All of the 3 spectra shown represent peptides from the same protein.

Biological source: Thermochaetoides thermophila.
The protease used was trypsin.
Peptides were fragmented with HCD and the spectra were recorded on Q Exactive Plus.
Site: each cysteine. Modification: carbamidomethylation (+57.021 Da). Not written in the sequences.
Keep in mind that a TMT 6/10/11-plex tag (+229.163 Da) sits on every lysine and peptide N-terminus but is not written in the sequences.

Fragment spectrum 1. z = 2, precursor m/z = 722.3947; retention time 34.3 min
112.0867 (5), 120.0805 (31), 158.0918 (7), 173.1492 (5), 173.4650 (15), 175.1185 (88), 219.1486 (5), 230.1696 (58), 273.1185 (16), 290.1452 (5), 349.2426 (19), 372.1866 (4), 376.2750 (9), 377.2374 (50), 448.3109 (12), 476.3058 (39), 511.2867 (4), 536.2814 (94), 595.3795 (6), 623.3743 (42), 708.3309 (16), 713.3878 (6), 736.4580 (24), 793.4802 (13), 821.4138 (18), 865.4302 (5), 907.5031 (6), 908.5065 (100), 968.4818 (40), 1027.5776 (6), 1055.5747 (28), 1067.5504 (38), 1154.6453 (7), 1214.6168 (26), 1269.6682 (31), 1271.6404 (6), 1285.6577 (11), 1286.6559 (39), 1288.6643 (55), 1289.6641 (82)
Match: FVFLGDFVDR 0.99
Fragment annotation: 175.1185 (y1), 290.1452 (y2), 536.2814 (y4), 708.3309 (y6), 821.4138 (y7), 968.4818 (y8), 1067.5504 (y9), 377.2374 (b1), 476.3058 (b2), 623.3743 (b3), 736.4580 (b4), 793.4802 (b5), 908.5065 (b6), 1055.5747 (b7), 1154.6453 (b8), 1269.6682 (b9), 158.0918 (y1-NH3), 273.1185 (y2-NH3), 372.1866 (y3-NH3), 349.2426 (a1), 448.3109 (a2), 595.3795 (a3), 1027.5776 (a7), 713.3878 (precursor-H2O++), 112.0867 (immonium R-NH3), 120.0805 (immonium F), 230.1696 (cleaved tag)

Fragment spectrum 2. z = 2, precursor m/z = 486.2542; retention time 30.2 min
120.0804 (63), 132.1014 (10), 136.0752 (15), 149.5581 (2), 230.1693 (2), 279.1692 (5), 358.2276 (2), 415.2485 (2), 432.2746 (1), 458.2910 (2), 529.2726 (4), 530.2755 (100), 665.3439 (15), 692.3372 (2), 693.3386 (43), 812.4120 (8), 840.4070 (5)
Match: GAGDYFL 0.99
Fragment annotation: 132.1014 (y1), 279.1692 (y2), 358.2276 (b2), 415.2485 (b3), 530.2755 (b4), 693.3386 (b5), 840.4070 (b6), 665.3439 (a5), 812.4120 (a6), 120.0804 (immonium F), 136.0752 (immonium Y), 230.1693 (cleaved tag)

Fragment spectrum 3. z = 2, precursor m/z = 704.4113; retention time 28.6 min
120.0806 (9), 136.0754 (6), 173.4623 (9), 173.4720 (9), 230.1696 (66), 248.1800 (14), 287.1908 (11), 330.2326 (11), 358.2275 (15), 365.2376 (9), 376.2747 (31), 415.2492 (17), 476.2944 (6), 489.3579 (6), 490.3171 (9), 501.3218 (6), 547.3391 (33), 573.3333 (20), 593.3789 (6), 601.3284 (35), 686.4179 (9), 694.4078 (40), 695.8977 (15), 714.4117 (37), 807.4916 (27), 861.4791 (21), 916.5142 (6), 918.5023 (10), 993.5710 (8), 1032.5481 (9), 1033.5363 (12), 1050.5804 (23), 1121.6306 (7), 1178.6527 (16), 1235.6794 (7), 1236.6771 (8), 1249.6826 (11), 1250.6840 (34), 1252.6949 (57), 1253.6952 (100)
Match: GAGWLFGNK 0.99
Fragment annotation: 376.2747 (y1), 490.3171 (y2), 547.3391 (y3), 694.4078 (y4), 807.4916 (y5), 993.5710 (y6), 1121.6306 (y8), 287.1908 (b1), 358.2275 (b2), 415.2492 (b3), 601.3284 (b4), 714.4117 (b5), 861.4791 (b6), 918.5023 (b7), 1032.5481 (b8), 330.2326 (a2), 573.3333 (a4), 686.4179 (a5), 695.8977 (precursor-NH3++), 120.0806 (immonium F), 230.1696 (cleaved tag)

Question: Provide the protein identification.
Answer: Serine/threonine-protein phosphatase (CTHT_0002040, G0RZ82, Chaetomium thermophilum).

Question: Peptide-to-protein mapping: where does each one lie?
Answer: FVFLGDFVDR (156-165), GAGWLFGNK (291-299), GAGDYFL (401-407).

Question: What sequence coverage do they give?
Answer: Of 407 residues, they cover 26 (6%).